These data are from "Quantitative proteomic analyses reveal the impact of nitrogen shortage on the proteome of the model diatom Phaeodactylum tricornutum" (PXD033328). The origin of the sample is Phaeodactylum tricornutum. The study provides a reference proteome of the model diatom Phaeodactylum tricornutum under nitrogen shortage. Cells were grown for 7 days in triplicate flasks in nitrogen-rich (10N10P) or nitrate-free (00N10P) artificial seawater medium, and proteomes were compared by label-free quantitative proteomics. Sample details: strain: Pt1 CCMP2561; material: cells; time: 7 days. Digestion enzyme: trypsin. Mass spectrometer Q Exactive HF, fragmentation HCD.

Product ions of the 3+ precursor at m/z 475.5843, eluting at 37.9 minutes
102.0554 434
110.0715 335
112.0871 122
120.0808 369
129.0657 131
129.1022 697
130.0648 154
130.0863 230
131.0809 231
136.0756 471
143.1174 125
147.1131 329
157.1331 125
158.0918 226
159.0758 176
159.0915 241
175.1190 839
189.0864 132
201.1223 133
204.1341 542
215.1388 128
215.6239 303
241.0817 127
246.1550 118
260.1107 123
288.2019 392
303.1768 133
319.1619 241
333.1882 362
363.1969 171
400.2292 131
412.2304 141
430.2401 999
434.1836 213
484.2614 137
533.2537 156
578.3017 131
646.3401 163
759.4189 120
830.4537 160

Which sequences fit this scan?
ASELGHALLVDDGK
P(correct): 0.99

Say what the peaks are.
- immonium E, 102.0554
- immonium H, 110.0715
- y1-H2O, 129.1022
- y1-NH3, 130.0863
- a2, 131.0809
- y1, 147.1131
- b2, 159.0758
- y2, 204.1341
- y3, 319.1619
- y4, 434.1836
- y9²⁺, 484.2614
- y5, 533.2537
- y6, 646.3401
- y7, 759.4189
- y8, 830.4537

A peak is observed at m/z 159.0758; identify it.
What appears at m/z 159.0758 is b2, namely the first 2 residues (AS), charge 1+.

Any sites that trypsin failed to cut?
Zero missed sites.

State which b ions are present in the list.
b2.

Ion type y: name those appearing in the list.
y1, y2, y3, y4, y5, y6, y7, y8 and y9.